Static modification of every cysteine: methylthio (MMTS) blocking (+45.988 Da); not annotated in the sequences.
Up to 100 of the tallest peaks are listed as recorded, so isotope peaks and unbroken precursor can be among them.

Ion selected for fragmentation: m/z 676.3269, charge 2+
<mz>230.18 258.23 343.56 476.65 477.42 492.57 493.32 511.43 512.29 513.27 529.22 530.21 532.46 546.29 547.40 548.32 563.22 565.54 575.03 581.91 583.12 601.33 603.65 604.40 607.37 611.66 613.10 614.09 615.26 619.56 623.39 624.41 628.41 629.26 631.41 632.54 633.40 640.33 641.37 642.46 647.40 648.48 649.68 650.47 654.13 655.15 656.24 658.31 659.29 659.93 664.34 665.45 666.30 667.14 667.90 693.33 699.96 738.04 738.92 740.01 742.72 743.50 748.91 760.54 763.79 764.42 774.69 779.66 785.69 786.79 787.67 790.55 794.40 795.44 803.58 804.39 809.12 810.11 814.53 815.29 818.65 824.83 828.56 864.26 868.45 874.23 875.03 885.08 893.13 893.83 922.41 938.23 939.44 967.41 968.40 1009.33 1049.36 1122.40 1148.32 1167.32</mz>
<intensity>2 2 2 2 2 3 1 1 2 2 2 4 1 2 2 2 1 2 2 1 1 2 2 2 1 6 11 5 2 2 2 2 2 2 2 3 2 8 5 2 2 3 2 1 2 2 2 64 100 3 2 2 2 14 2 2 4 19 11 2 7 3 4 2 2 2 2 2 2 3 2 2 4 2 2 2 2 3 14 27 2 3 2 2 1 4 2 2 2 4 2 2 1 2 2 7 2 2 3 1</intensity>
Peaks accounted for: {"530.21": "a5", "659.29": "b6", "667.14": "parent-H2O(2+)", "794.40": "y7", "795.44": "y7 iso1", "922.41": "y8", "1049.36": "b9"}
Proposed sequence: NDLSQTFDQVGK
ID confidence: confident, 99%
Formula: C57H90N16O22; Monoisotopic mass: 1350.6416 Da; Mass error: -1.7 ppm; Share of listed intensity explained: 27%; Backbone bonds with an ion: 4 of 11; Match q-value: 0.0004; Protein match: EF-hand domain-containing protein (BEMITA_LOCUS13021, A0A9P0FA61); Location: 85-96; Measured neutral mass: 1350.639 Da

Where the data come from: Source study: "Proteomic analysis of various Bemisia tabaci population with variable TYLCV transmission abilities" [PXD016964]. Species sampled: Bemisia tabaci. Recorded for this sample: material: whole adult insects; medium: cotton seedlings. Proteins were cut into peptides with trypsin. Analysis was carried out on LTQ Orbitrap Velos. Fragment tolerance: 0.5 m/z.